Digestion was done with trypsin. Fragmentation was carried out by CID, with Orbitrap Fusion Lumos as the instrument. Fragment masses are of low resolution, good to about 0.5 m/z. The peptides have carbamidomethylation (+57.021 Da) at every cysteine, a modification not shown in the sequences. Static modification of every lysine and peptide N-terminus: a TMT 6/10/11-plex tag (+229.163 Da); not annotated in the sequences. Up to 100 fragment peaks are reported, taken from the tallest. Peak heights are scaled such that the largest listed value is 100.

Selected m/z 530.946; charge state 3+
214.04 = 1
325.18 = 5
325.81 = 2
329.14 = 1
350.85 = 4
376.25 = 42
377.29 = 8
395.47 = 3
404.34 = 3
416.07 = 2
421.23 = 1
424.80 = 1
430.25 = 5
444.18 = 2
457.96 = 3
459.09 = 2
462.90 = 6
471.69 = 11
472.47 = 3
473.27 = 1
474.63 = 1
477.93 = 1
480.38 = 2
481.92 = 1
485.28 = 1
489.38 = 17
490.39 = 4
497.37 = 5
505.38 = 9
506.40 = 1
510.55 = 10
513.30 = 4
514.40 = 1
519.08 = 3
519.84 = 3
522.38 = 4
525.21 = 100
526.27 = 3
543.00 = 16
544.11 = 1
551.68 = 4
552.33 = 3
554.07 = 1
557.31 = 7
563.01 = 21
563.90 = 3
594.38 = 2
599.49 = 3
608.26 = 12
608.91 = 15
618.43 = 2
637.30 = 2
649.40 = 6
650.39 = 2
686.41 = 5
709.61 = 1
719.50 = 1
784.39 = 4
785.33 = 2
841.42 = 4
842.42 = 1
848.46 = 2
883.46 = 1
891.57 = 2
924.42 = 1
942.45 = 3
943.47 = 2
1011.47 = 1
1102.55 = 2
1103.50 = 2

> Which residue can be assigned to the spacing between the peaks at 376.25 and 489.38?
A difference of 113.13 is observed; it matches leucine or isoleucine (L/I), residue mass 113.08.

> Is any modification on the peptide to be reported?
Negative.

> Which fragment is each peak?
525.21 precursor-H2O³⁺; 376.25 y1; 489.38 y2; 543.00 b7-H2O²⁺; 608.26 b8²⁺; 471.69 b6²⁺; 377.29 y1 iso1; 649.40 y3; 462.90 b6-H2O²⁺; 325.18 y3²⁺; 490.39 y2 iso1; 784.39 b4; 841.42 b5; 551.68 b7²⁺; 404.34 y5²⁺; 942.45 b6; 1102.55 b7; 650.39 y3 iso1; 785.33 b4 iso1; 943.47 b6 iso1; 1103.50 b7 iso1; 842.42 b5 iso1

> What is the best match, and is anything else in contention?
EDYFGTCIK [confident, 99%]

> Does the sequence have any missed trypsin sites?
None present.

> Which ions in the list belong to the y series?
y1, y2, y3 and y5.

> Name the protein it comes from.
LIM domain-containing protein ajuba (AJUBA, Q96IF1), residues 332 to 340.